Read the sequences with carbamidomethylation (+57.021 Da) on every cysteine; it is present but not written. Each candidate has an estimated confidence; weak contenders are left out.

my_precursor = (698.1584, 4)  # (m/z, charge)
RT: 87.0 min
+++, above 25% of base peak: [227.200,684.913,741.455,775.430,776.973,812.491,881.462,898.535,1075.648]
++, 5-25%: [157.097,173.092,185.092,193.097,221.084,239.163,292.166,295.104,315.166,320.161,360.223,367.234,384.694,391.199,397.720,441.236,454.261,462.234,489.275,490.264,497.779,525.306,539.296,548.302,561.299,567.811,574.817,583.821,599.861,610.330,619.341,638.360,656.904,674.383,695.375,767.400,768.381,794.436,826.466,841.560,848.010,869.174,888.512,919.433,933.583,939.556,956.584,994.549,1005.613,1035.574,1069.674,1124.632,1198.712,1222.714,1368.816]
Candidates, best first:
  SPPCRAVLLTAAALGLELDLRLVNVK, probability 0.99
PTMs: only the fixed ones
Chemical formula: C124H217N35O35S
Calculated mass: 2788.5997 Da
Cleavages seen: 14 of 25
Protein match: Glutathione S transferase E11, isoform A (GstE11, Q7JVZ8)
Residues: 13-38
Protein's organism: Drosophila melanogaster
Explained peaks:
684.913  y12 2+
741.455  y13 2+
881.462  b8
898.535  y17 2+
812.491  y15 2+
776.973  y14 2+
994.549  b9
157.097  a2
441.236  b8 2+
848.010  y16 2+
1368.816  y12
768.381  b7
583.821  b11 2+
1198.712  y10
574.817  b11-H2O 2+
539.296  b10-H2O 2+
619.341  b12 2+
841.560  y7
548.302  b10 2+
185.092  b2
869.174  y24 3+
384.694  b7 2+
315.166  TAAA internal
360.223  y3
497.779  b9 2+
939.556  y8-NH3
956.584  y8
1069.674  y9
599.861  y10 2+
610.330  b12-H2O 2+
173.092  TA internal

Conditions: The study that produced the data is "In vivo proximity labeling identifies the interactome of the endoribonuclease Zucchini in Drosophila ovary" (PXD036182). The material is from Drosophila melanogaster. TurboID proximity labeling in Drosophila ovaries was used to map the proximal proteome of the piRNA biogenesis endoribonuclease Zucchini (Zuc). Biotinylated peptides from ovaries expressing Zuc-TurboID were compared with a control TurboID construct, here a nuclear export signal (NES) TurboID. Conditions of this sample: material: ovary; extract: streptavidin-enriched biotinylated peptides. Proteolytic enzyme: trypsin. The peptide ions were fragmented by HCD; the mass spectrometer was Orbitrap Eclipse.